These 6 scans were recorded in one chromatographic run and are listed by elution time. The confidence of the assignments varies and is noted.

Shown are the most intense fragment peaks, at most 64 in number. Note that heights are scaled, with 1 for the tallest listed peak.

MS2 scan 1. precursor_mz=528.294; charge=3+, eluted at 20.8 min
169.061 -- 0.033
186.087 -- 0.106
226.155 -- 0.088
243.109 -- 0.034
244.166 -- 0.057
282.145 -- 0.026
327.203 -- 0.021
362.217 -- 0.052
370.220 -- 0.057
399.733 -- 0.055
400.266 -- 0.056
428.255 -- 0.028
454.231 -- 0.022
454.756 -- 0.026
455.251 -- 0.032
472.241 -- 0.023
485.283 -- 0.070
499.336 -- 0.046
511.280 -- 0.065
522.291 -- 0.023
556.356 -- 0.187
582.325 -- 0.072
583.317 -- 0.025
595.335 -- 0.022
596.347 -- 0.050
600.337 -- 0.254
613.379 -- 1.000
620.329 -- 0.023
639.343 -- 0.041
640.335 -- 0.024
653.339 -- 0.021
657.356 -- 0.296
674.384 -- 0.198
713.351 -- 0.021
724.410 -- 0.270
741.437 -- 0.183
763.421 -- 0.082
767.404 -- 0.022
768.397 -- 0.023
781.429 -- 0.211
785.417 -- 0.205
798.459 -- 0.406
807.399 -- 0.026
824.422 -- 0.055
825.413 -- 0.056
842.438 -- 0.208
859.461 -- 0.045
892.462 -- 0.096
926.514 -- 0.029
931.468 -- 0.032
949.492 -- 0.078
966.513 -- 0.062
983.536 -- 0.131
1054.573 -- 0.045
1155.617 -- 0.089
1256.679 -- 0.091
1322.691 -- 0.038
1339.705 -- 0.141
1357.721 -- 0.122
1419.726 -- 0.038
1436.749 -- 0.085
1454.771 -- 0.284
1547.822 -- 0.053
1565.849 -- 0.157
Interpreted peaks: -
Best hit: no confident match

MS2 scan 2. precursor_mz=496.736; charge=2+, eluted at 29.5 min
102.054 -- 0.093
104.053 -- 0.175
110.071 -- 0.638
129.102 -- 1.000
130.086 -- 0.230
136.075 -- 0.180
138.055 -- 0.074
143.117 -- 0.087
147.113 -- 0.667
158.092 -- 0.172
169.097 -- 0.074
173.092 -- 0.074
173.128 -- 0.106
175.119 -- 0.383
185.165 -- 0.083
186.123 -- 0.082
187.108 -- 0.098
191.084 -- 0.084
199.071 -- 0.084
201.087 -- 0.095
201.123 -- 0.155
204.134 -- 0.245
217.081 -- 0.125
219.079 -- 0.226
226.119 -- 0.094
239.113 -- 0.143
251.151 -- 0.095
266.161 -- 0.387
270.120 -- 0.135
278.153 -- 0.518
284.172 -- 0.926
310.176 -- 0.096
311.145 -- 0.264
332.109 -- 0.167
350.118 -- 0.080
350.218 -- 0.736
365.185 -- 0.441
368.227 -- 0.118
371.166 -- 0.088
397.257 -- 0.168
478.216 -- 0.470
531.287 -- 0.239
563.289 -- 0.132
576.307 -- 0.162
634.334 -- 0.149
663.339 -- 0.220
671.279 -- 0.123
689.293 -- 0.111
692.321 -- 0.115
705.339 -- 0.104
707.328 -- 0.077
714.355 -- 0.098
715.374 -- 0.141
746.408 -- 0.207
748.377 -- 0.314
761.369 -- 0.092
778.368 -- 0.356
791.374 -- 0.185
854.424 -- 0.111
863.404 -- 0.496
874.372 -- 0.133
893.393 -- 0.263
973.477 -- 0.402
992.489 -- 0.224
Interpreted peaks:
- 175.119: y1 +R
- 576.307: y6
- 663.339: y7 +S
- 778.368: y8 +D
- 893.393: y9 +D
- 158.092: y1-NH3
- 187.108: a2
Best hit: VDDSSGSIGR - strong

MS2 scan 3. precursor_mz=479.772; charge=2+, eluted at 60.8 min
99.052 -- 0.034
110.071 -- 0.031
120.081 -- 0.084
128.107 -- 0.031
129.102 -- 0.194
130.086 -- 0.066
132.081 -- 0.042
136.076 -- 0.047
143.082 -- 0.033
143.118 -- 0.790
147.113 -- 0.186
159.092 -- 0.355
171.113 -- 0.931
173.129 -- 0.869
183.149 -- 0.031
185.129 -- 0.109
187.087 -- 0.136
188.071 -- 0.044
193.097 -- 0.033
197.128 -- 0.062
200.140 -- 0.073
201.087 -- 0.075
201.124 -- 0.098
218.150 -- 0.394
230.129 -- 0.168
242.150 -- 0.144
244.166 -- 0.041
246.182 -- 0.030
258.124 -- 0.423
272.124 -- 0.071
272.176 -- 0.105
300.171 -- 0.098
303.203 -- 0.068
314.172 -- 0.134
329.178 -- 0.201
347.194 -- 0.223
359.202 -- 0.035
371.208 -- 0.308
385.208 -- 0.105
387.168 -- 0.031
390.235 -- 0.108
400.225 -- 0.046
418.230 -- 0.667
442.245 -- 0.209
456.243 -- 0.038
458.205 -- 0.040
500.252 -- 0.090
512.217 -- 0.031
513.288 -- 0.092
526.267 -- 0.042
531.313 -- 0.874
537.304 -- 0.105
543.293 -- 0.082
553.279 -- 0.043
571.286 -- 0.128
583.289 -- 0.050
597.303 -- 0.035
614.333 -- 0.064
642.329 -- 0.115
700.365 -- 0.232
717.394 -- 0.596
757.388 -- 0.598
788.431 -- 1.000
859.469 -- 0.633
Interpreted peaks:
- 147.113: y1 +K
- 218.150: y2 +A
- 717.394: y6
- 359.202: y6^2+
- 788.431: y7 +A
- 171.113: b2 +GL
- 242.150: b3 +A
- 456.243: b5 +VD
- 642.329: b6 +W
- 129.102: y1-H2O
- 130.086: y1-NH3
- 200.140: y2-H2O
- 201.124: y2-NH3
- 700.365: y6-NH3
- 143.118: a2
- 614.333: a6
- 500.252: int. VDWV
- 159.092: immonium W
Best hit: GLAVDWVAK - moderate

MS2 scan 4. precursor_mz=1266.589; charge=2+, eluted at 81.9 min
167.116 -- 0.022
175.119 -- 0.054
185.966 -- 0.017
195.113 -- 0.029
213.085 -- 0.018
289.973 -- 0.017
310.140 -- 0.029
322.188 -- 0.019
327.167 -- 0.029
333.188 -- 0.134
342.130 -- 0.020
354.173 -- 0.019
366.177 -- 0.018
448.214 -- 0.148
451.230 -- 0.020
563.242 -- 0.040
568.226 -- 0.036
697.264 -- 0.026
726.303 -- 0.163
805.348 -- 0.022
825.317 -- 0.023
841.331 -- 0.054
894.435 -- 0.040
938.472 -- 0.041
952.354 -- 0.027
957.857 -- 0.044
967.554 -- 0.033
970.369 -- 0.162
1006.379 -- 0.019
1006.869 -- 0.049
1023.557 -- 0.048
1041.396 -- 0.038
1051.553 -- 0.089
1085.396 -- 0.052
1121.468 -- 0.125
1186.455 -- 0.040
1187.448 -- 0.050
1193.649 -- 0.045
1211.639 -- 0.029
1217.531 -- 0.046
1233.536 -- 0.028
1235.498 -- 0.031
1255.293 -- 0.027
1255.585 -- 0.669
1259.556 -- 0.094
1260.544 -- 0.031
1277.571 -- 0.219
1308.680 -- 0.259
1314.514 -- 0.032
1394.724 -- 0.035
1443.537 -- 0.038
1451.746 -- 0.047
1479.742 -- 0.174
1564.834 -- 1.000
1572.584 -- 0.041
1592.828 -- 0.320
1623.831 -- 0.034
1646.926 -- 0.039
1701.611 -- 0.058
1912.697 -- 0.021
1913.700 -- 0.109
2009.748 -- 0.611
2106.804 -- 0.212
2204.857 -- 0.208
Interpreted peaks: -
Best hit: unassigned

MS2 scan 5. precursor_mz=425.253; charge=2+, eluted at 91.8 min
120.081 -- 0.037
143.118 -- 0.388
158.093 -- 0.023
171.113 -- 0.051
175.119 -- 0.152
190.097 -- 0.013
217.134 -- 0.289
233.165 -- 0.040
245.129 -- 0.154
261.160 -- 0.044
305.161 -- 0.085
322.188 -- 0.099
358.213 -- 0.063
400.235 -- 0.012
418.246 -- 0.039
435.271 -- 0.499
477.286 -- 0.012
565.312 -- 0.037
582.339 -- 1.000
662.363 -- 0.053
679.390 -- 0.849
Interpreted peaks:
- 175.119: y1 +R
- 322.188: y2 +F
- 435.271: y3 +L
- 582.339: y4 +F
- 679.390: y5 +P
- 171.113: b2 +GL
- 158.093: y1-NH3
- 305.161: y2-NH3
- 418.246: y3-NH3
- 565.312: y4-NH3
- 662.363: y5-NH3
- 143.118: a2
- 217.134: int. PF-CO
- 233.165: int. FL-CO
- 245.129: int. PF
- 261.160: int. FL
- 358.213: int. LPF
- 120.081: immonium F
Best hit: GLPFLFR - strong

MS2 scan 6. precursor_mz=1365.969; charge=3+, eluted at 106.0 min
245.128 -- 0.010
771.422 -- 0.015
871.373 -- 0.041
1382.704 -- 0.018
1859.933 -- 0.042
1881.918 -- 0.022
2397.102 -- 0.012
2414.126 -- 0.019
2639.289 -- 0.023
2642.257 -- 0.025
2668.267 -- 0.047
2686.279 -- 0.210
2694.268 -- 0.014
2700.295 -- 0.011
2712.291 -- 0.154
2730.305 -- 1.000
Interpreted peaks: -
Best hit: unknown

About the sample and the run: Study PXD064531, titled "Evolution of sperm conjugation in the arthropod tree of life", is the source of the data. Recorded for this sample: organism: Cuerna striata; material: spermatostyles (pooled from several males); extract: SDS-PAGE gel slice, in-gel tryptic digest; fraction: gel slice 3. Proteins were subjected to digestion with trypsin. Instrument = Orbitrap Fusion Lumos.